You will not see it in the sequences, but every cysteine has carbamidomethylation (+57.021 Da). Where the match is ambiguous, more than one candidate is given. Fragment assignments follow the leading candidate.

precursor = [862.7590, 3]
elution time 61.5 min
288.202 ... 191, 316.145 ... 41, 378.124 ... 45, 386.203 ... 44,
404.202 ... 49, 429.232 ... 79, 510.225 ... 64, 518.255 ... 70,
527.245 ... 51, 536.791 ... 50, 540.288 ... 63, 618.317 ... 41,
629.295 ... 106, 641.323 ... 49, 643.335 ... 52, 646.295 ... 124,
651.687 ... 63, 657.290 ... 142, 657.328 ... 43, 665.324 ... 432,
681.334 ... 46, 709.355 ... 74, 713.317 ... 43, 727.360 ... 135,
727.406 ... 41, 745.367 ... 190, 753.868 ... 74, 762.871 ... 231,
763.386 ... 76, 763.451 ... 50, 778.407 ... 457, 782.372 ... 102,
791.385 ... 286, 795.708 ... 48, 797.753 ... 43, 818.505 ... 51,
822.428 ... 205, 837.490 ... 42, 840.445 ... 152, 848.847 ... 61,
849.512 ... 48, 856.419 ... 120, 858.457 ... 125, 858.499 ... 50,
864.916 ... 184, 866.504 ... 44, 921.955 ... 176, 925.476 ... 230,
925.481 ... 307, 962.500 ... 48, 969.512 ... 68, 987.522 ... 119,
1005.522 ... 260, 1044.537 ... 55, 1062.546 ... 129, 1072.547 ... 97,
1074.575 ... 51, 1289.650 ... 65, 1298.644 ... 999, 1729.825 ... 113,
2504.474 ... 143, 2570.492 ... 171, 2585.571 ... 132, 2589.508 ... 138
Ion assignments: 288.202 [y2], 518.255 [y4], 665.324 [y5], 778.407 [y6], 925.476 [y7], 1072.547 [y8], 1298.644 [y10], 762.871 [y12++], 791.385 [y13++], 864.916 [y14++], 646.295 [b7], 745.367 [b8], 858.457 [b9], 1005.522 [b10], 1062.546 [b11], 386.203 [y3-NH3], 753.868 [y12-H2O++], 782.372 [y13-H2O++], 527.245 [b6-H2O], 727.360 [b8-H2O], 840.445 [b9-H2O], 987.522 [b10-H2O], 1044.537 [b11-H2O], 429.232 [int DTVL]
Peptide call: STGIADTVLFGPEPEFFLFDDIR
Assignment confidence: high
Alternative assignments: none in contention
Theoretical neutral mass: 2585.2690 Da | Mass error: -5.3 ppm | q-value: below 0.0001 | Protein: Glutamine synthetase (glnA, P0A9C7) | Protein positions: 118-140 | Organism: Escherichia coli | Order not shown by the fragments: S1-T7, P12-E13, P14-E15, I22-R23

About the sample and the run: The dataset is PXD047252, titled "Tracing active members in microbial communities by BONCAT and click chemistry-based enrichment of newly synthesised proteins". Species in the dataset: Saccharomyces cerevisiae and Escherichia coli str. K-12 substr. W3110. The sample: extract: newly synthesised protein eluate (amino acid-blocked streptavidin beads). Digestion was done with trypsin. Acquisition was done on Bruker Daltonics timsTOF series.